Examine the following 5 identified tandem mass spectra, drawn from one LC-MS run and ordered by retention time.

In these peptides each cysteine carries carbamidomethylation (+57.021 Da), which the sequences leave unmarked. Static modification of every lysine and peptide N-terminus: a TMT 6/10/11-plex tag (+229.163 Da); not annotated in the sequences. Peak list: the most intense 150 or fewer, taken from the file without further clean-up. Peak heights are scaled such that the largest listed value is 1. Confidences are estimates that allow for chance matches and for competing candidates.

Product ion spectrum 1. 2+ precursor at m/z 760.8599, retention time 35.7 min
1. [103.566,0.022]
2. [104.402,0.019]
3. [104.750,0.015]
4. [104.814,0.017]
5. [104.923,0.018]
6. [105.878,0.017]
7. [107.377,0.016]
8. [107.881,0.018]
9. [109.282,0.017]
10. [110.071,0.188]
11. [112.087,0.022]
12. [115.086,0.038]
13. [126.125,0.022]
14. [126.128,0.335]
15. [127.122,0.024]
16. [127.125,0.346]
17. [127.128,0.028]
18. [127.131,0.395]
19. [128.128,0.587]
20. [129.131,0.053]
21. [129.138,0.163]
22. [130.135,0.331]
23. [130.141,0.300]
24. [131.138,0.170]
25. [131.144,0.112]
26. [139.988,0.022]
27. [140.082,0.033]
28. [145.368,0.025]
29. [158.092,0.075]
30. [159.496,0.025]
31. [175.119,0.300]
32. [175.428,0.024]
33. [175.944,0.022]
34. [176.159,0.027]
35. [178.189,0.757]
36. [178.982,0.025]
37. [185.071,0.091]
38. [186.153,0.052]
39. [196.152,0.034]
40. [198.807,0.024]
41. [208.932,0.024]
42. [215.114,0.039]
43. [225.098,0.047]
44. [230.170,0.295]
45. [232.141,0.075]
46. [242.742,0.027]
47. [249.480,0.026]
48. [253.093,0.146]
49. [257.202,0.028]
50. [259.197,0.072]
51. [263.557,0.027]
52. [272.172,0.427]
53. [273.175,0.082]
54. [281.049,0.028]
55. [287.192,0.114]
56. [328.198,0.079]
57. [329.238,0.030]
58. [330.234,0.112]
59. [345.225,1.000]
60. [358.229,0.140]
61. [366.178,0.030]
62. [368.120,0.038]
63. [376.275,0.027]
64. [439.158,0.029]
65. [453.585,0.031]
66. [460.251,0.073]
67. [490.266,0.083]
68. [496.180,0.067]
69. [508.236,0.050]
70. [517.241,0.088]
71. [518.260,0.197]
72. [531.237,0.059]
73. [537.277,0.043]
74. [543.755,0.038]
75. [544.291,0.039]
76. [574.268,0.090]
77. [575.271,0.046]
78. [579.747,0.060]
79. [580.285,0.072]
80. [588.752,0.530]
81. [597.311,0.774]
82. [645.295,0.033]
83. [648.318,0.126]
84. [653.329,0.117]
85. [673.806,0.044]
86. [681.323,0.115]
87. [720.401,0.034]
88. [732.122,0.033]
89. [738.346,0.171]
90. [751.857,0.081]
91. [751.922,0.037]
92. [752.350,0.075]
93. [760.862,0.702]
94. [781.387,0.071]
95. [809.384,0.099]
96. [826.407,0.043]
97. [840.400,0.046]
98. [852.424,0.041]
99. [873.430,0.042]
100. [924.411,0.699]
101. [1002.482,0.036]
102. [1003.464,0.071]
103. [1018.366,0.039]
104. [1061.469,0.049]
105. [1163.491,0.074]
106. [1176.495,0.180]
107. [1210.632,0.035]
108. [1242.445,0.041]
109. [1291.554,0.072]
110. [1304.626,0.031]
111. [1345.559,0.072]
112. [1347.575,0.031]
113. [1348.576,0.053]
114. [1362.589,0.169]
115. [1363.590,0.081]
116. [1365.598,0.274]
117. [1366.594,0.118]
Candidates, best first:
1. GACYGADHDLGR (99%)
Fragment ions: 175.12: y1 | 232.14: y2 | 345.23: y3 | 460.25: y4 | 597.31: y5 | 840.40: y8 | 1003.46: y9 | 1163.49: y10 | 287.19: b1 | 358.23: b2 | 518.26: b3 | 681.32: b4 | 738.35: b5 | 809.38: b6 | 924.41: b7 | 1061.47: b8 | 531.24: b8 2+ | 1176.50: b9 | 588.75: b9 2+ | 645.30: b10 2+ | 673.81: b11 2+ | 158.09: y1-NH3 | 215.11: y2-NH3 | 328.20: y3-NH3 | 580.29: y5-NH3 | 579.75: b9-H2O 2+ | 259.20: a1 | 330.23: a2 | 490.27: a3 | 653.33: a4 | 781.39: a6 | 751.86: p-H2O 2+ | 752.35: p-NH3 2+ | 760.86: p 2+ | 225.10: int(DH-CO) | 253.09: int(DH) | 366.18: int(HDL) | 368.12: int(DHD) | 439.16: int(ADHD) | 110.07: immonium H | 112.09: immonium R-NH3 | 230.17: whole tag | 126.13: reporter | 126.13: reporter | 127.12: reporter | 127.13: reporter | 127.13: reporter | 127.13: reporter | 128.13: reporter | 129.13: reporter | 129.14: reporter | 130.14: reporter | 130.14: reporter | 131.14: reporter | 131.14: reporter

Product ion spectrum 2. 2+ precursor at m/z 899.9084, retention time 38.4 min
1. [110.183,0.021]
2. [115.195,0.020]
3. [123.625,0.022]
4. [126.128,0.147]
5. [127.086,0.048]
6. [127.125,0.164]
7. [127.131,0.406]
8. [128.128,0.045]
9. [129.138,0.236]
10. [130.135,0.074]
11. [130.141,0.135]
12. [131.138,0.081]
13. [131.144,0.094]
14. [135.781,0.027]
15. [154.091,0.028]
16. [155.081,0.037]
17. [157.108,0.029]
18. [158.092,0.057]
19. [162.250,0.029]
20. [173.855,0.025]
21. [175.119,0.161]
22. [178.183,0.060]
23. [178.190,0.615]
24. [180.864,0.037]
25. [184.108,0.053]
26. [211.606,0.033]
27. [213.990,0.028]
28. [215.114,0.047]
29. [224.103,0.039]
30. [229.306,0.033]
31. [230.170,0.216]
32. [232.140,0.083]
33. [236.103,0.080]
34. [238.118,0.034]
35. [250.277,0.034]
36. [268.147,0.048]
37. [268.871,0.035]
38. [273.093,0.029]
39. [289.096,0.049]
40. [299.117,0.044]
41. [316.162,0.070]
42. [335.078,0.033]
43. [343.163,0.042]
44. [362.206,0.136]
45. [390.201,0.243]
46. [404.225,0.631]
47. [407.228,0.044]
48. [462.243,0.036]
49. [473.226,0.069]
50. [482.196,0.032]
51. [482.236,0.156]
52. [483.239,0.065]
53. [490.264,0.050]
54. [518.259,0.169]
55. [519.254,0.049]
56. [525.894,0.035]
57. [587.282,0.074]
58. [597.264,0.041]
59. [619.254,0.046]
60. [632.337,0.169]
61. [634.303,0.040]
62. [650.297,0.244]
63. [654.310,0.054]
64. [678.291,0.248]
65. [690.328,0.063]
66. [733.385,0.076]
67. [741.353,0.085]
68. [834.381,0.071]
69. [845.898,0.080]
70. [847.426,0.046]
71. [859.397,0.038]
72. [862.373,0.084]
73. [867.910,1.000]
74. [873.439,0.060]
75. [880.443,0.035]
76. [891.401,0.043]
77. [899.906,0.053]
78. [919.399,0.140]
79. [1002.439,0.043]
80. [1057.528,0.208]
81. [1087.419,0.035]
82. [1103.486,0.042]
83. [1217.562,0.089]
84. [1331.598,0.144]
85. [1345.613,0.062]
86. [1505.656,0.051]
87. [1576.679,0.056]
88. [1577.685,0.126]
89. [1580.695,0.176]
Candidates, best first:
1. CQCPSGM[+15.9949]TLDATGR (99%)
Fragment ions: 175.12: y1 | 232.14: y2 | 404.23: y4 | 519.25: y5 | 632.34: y6 | 733.39: y7 | 390.20: b1 | 518.26: b2 | 678.29: b3 | 862.37: b5 | 919.40: b6 | 157.11: y1-H2O | 158.09: y1-NH3 | 215.11: y2-NH3 | 316.16: y3-NH3 | 873.44: y9-CH4SO | 1057.53: y11-CH4SO | 1217.56: y12-CH4SO | 1345.61: y13-CH4SO | 1002.44: b7-CH4SO | 1103.49: b8-CH4SO | 1331.60: b10-CH4SO | 362.21: a1 | 490.26: a2 | 650.30: a3 | 834.38: a5 | 867.91: p-CH4SO 2+ | 891.40: p-NH3 2+ | 899.91: p 2+ | 230.17: whole tag | 126.13: reporter | 127.13: reporter | 127.13: reporter | 128.13: reporter | 129.14: reporter | 130.14: reporter | 130.14: reporter | 131.14: reporter | 131.14: reporter

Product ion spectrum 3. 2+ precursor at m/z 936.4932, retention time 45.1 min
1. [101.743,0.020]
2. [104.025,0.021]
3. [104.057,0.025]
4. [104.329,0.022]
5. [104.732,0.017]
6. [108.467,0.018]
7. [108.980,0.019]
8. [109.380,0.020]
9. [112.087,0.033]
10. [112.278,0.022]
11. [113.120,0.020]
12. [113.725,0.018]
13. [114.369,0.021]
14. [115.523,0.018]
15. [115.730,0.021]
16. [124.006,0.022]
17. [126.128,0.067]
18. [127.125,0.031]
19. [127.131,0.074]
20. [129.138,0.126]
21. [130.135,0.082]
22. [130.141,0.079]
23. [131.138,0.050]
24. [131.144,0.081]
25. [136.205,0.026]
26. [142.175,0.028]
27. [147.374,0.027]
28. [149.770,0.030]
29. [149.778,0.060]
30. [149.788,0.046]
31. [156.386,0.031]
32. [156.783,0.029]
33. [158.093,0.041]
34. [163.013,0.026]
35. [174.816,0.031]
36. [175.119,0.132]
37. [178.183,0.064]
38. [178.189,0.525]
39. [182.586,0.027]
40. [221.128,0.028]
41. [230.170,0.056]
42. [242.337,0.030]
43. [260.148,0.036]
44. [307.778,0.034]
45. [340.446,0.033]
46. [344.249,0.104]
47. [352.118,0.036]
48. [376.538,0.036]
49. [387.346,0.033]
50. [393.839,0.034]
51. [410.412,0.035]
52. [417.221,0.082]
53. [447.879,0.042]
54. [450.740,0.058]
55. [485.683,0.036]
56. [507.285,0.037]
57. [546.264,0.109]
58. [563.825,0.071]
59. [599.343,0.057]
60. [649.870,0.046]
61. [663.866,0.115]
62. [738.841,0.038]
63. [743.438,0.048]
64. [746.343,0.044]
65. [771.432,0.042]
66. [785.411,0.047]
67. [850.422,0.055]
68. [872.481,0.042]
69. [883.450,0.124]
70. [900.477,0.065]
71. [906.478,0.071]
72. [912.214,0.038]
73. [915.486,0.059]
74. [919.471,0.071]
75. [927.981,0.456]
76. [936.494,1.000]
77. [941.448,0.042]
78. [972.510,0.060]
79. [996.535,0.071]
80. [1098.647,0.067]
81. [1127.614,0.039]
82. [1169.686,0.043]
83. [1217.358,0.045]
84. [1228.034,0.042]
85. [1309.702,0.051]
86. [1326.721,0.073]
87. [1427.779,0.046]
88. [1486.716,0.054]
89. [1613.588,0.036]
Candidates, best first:
1. RQQEELLAEENQR (99%)
Fragment ions: 175.12: y1 | 417.22: y3 | 546.26: y4 | 746.34: y6 | 972.51: y8 | 1486.72: y12 | 771.43: b4 | 900.48: b5 | 507.29: b6 2+ | 563.83: b7 2+ | 599.34: b8 2+ | 1326.72: b9 | 663.87: b9 2+ | 785.41: b11 2+ | 158.09: y1-NH3 | 883.45: b5-NH3 | 996.54: b6-NH3 | 1309.70: b9-NH3 | 743.44: a4 | 872.48: a5 | 927.98: p-NH3 2+ | 936.49: p 2+ | 112.09: immonium R-NH3 | 230.17: whole tag | 126.13: reporter | 127.13: reporter | 127.13: reporter | 129.14: reporter | 130.14: reporter | 130.14: reporter | 131.14: reporter | 131.14: reporter

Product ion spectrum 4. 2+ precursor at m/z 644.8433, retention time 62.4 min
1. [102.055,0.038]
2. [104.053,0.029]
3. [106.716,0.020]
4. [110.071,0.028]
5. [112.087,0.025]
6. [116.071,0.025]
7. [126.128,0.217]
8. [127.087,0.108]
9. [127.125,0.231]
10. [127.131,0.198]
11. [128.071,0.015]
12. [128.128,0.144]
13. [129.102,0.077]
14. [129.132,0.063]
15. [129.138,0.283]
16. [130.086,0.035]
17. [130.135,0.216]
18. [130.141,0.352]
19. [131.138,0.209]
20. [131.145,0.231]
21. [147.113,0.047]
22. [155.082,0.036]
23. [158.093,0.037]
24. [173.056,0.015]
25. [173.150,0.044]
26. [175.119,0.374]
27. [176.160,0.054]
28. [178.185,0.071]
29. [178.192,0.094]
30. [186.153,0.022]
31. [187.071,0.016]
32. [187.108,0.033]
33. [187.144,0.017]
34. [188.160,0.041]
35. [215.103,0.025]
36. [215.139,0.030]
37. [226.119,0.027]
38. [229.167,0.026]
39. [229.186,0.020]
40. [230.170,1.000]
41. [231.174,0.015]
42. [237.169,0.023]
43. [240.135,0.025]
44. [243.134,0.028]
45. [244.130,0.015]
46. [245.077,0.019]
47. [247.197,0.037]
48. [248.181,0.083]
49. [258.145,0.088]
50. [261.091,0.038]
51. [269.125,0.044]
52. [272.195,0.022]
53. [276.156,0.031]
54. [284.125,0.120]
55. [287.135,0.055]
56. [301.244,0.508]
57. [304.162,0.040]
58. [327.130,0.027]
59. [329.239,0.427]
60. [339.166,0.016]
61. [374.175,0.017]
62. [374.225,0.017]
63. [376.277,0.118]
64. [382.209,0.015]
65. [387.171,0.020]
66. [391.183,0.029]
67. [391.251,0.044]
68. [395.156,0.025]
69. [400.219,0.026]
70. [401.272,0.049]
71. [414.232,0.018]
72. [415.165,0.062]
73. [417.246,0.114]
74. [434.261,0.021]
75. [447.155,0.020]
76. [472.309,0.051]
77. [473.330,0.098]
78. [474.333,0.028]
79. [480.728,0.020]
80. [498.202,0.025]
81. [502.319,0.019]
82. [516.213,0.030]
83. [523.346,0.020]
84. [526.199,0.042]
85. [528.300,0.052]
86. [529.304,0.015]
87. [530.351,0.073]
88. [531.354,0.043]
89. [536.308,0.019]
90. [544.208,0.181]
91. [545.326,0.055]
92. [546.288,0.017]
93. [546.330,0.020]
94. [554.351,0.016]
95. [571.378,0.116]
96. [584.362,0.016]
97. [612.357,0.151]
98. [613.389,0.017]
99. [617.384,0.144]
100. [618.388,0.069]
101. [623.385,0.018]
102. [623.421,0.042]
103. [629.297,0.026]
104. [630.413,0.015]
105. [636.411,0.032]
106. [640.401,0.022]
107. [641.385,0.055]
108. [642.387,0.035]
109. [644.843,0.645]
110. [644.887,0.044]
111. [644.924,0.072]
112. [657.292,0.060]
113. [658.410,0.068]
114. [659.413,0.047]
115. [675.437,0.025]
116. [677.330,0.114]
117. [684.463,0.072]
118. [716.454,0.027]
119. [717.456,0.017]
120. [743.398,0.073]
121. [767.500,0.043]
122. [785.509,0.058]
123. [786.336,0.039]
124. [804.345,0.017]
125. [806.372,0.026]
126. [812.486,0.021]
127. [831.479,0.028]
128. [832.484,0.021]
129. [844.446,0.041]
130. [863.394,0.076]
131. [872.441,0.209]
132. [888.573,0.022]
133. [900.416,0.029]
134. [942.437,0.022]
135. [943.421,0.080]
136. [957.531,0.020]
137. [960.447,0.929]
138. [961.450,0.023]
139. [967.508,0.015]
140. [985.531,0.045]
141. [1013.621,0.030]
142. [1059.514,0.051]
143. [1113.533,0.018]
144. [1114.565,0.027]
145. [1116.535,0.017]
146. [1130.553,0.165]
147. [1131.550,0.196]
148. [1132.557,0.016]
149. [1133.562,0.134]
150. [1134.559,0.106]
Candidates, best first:
1. VPGEMEIER (99%)
Fragment ions: 175.12: y1 | 304.16: y2 | 417.25: y3 | 546.29: y4 | 677.33: y5 | 339.17: y5 2+ | 806.37: y6 | 863.39: y7 | 960.45: y8 | 480.73: y8 2+ | 329.24: b1 | 612.36: b4 | 743.40: b5 | 872.44: b6 | 985.53: b7 | 1114.57: b8 | 158.09: y1-NH3 | 287.14: y2-NH3 | 400.22: y3-NH3 | 942.44: y8-H2O | 943.42: y8-NH3 | 967.51: b7-H2O | 301.24: a1 | 584.36: a4 | 844.45: a6 | 957.53: a7 | 644.84: p 2+ | 127.09: int(PG-CO) | 155.08: int(PG) | 187.07: int(GE) | 215.14: int(EI-CO) | 243.13: int(EI) | 261.09: int(EM) | 284.13: int(PGE) | 374.18: int(MEI) | 415.17: int(PGEM) | 447.16: int(GEME) | 544.21: int(PGEME) | 657.29: int(PGEMEI) | 102.06: immonium E | 104.05: immonium M | 112.09: immonium R-NH3 | 230.17: whole tag | 126.13: reporter | 127.13: reporter | 127.13: reporter | 128.13: reporter | 129.13: reporter | 129.14: reporter | 130.14: reporter | 130.14: reporter | 131.14: reporter | 131.15: reporter | 231.17: whole tag iso1 | 961.45: y8 iso1

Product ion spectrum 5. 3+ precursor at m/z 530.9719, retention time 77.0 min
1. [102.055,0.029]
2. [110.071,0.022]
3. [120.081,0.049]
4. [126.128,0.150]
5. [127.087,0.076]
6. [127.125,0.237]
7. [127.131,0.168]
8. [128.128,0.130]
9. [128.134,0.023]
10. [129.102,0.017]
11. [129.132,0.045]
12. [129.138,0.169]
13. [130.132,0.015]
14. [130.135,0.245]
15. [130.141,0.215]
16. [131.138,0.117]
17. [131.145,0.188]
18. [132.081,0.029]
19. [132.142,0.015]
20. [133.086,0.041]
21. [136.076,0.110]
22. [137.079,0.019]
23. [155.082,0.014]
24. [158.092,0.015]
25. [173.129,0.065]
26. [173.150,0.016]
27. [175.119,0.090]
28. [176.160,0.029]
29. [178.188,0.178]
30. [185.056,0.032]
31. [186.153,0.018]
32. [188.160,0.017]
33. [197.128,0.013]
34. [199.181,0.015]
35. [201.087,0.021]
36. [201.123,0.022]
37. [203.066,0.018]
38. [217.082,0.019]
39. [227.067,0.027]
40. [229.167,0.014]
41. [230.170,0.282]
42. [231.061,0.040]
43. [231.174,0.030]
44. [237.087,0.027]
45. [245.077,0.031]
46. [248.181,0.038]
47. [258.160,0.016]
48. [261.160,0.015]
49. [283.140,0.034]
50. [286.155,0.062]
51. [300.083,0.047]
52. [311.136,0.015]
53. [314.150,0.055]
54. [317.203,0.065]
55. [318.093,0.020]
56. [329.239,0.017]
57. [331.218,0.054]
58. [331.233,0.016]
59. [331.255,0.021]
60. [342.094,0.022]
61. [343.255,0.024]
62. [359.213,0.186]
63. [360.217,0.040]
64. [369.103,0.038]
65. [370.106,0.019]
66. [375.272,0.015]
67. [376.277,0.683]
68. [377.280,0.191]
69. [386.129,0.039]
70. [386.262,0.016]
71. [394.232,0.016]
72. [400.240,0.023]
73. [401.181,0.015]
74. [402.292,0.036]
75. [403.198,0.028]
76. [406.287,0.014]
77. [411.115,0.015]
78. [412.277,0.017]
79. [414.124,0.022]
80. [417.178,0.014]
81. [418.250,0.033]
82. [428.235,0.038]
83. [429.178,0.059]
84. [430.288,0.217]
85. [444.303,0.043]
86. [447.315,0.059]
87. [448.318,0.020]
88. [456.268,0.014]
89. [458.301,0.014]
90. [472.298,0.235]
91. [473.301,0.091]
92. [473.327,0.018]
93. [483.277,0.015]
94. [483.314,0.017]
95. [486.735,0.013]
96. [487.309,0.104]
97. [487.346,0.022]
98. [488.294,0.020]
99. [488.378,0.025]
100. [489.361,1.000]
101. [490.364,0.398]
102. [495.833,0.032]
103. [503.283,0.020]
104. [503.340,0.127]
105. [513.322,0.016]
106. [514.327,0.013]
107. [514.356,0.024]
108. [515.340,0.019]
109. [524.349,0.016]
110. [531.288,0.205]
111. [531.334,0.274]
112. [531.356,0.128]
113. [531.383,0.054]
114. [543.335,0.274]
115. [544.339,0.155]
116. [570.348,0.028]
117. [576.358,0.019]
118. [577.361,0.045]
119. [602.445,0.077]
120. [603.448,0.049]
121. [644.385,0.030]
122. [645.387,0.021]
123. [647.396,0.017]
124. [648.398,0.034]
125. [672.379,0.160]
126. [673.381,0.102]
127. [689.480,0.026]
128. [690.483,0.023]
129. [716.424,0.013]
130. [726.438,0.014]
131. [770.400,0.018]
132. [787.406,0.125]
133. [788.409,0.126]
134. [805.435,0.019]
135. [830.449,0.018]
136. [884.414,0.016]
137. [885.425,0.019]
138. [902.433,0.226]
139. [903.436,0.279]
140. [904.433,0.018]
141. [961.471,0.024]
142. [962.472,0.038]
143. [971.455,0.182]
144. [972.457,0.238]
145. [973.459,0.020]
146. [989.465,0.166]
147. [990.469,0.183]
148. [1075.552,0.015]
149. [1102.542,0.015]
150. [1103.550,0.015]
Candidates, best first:
1. ELAEDDSILK (99%)
Fragment ions: 376.28: y1 | 489.36: y2 | 602.45: y3 | 689.48: y4 | 359.21: b1 | 472.30: b2 | 543.34: b3 | 672.38: b4 | 787.41: b5 | 902.43: b6 | 989.47: b7 | 1102.54: b8 | 884.41: b6-H2O | 971.46: b7-H2O | 331.22: a1 | 444.30: a2 | 515.34: a3 | 644.39: a4 | 961.47: a7 | 173.13: int(SI-CO) | 185.06: int(DS-H2O) | 201.09: int(AE) | 201.12: int(SI) | 203.07: int(DS) | 217.08: int(ED-CO) | 227.07: int(ED-H2O) | 231.06: int(DD) | 245.08: int(ED) | 300.08: int(DDS-H2O) | 318.09: int(DDS) | 102.06: immonium E | 230.17: whole tag | 126.13: reporter | 127.13: reporter | 127.13: reporter | 128.13: reporter | 128.13: reporter | 129.13: reporter | 129.14: reporter | 130.13: reporter | 130.14: reporter | 130.14: reporter | 131.14: reporter | 131.15: reporter | 132.14: reporter iso1 | 231.17: whole tag iso1 | 360.22: b1 iso1 | 377.28: y1 iso1 | 473.30: b2 iso1 | 490.36: y2 iso1 | 544.34: b3 iso1 | 603.45: y3 iso1 | 645.39: a4 iso1 | 673.38: b4 iso1 | 690.48: y4 iso1 | 788.41: b5 iso1 | 990.47: b7 iso1 | 1103.55: b8 iso1

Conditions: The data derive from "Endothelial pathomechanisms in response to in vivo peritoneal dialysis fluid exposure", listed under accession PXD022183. The sample derives from Homo sapiens. Micro-dissected arteriolar rings lysed in urea/thiourea/CHAPS buffer, FASP tryptic digestion, TMT 10-plex labelling, pooled, high-pH reverse-phase offline fractionation, low-pH nano-LC-MS/MS with data-dependent top-15 HCD on Orbitrap. Digested with trypsin. Spectra from Q Exactive, fragmentation method HCD.